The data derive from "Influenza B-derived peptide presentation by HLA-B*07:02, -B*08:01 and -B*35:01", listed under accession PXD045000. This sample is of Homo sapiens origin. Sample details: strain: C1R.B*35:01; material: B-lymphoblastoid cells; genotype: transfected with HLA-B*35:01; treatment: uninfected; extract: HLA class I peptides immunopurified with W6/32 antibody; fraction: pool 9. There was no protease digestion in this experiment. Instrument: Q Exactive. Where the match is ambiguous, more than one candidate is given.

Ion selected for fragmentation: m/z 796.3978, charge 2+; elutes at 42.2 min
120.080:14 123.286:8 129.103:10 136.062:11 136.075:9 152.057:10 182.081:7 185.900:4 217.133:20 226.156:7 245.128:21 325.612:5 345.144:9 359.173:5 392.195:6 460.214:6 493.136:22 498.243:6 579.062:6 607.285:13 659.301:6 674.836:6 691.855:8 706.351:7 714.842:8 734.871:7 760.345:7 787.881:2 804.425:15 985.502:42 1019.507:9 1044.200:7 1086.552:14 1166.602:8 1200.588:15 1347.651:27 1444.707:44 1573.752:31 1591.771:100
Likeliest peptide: FPFNTPKTKEGYY (99%)
Mods: none
Calculated mass: 1590.7718 Da
Precursor error: +5.8 ppm
Bond coverage: 9 of 12
Source protein: Asparagine synthetase [glutamine-hydrolyzing] (ASNS, P08243)
Protein positions: 505-517
Taxon: Homo sapiens
Neutral mass: 1590.781 Da
Order not shown by the fragments: P6-K7, K9-G11
Fragment matches: 120.080 is imm F | 136.075 is imm Y | 182.081 is y1 | 217.133 is a2 | 226.156 is int PK | 245.128 is b2 | 345.144 is y2 | 359.173 is int PFN | 392.195 is b3 | 460.214 is int PFNT | 607.285 is b5 | 659.301 is y5 | 760.345 is y6 | 787.881 is p-NH3++ | 985.502 is y8 | 1086.552 is y9 | 1200.588 is y10 | 1347.651 is y11 | 1444.707 is y12 | 1591.771 is p